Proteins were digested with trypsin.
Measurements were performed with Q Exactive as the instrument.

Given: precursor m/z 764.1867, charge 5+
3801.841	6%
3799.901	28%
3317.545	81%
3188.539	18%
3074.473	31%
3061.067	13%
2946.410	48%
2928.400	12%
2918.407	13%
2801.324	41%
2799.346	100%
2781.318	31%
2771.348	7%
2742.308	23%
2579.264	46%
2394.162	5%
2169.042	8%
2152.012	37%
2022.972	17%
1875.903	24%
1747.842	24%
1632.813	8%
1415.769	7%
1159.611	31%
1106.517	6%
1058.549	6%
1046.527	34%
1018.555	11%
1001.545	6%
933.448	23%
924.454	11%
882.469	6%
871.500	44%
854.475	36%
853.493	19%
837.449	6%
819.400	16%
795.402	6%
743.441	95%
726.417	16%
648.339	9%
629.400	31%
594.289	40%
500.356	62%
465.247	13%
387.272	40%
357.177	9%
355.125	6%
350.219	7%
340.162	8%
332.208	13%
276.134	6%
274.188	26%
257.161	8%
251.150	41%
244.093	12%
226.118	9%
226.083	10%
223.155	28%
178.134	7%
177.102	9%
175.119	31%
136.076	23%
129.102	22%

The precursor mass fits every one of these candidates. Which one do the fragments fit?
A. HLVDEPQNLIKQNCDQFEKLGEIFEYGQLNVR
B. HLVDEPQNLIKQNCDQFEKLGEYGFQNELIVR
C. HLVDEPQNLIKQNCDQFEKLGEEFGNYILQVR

B
b and y ions that find a matching peak: 20 for A, 29 for B and 19 for C.

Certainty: high
Peak assignments:
  175.12 y1
  274.19 y2
  387.27 y3
  500.36 y4
  629.40 y5
  743.44 y6
  871.50 y7
  251.15 b2
  350.22 b3
  465.25 b4
  594.29 b5
  819.40 b7
  933.45 b8
  1046.53 b9
  1159.61 b10
  1415.77 b12
  1632.81 b14
  1747.84 b15
  1875.90 b16
  2022.97 b17
  2152.01 b18
  2579.26 b22
  2742.31 b23
  2799.35 b24
  2946.41 b25
  3074.47 b26
  3188.54 b27
  3317.55 b28
  1106.52 b28+++
  257.16 y2-NH3
  726.42 y6-NH3
  853.49 y7-H2O
  854.48 y7-NH3
  1001.55 y8-NH3
  332.21 b3-H2O
  2781.32 b24-H2O
  2928.40 b25-H2O
  223.16 a2
  2771.35 a24
  2918.41 a25
  226.12 internal PQ
  244.09 internal DQ
  276.13 internal QF
  340.16 internal PQN
  357.18 internal NEL
  136.08 Y immonium